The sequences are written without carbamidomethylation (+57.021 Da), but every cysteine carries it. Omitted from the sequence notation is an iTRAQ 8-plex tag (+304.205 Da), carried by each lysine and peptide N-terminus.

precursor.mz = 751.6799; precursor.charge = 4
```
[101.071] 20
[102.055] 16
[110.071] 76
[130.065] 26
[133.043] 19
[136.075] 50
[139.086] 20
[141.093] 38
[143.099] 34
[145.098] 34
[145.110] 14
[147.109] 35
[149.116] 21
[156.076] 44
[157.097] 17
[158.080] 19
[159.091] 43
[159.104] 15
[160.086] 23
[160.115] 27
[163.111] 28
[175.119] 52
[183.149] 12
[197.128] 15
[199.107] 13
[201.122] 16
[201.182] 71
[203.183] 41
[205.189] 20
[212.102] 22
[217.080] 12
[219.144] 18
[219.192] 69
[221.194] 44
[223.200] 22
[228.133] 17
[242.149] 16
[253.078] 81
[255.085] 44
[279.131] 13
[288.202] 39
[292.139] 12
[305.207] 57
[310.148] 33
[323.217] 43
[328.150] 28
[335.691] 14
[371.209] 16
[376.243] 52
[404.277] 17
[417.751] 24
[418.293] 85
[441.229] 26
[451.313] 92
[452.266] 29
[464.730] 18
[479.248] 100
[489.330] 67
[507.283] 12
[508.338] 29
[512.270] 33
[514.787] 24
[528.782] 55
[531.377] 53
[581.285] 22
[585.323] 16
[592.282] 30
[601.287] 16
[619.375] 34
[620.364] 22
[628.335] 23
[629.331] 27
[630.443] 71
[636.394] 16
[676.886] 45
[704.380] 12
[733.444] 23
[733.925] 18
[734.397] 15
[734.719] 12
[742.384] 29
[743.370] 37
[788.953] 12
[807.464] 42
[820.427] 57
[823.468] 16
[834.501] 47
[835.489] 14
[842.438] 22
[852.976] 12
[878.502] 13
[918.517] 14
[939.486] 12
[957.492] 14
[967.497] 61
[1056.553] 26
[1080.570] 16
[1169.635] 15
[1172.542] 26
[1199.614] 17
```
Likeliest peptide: VHEATDVIIQQIN(+0.98)STISELKR
Conf.: 0.65
Alternatives: VHEATDVIIQQINSTISELKR isolated at M+1 [0.25]
Source protein: Reticulon-like protein (C7M84_004847, A0A3R7M9D9)
Location: 58-78
Species: Penaeus vannamei
Assignments (first sequence): {"101.071": "imm Q", "102.055": "imm E", "110.071": "imm H", "175.119": "y1", "335.691": "b3²⁺", "371.209": "b4²⁺", "404.277": "b1", "479.248": "b6²⁺", "528.782": "b7²⁺", "585.323": "b8²⁺", "619.375": "y8²⁺", "676.886": "y9²⁺", "733.444": "y10²⁺", "788.953": "y11-NH3²⁺", "852.976": "y12-NH3²⁺", "939.486": "b6-H2O", "957.492": "b6", "1056.553": "b7", "1169.635": "b8"}

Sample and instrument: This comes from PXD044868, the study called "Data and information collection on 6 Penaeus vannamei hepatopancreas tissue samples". The sample comes from Penaeus vannamei. The sample: material: hepatopancreas; treatment: white spot syndrome virus infection; time: 12 h post infection. The proteins were cleaved with trypsin. The mass spectrometer was Q Exactive HF.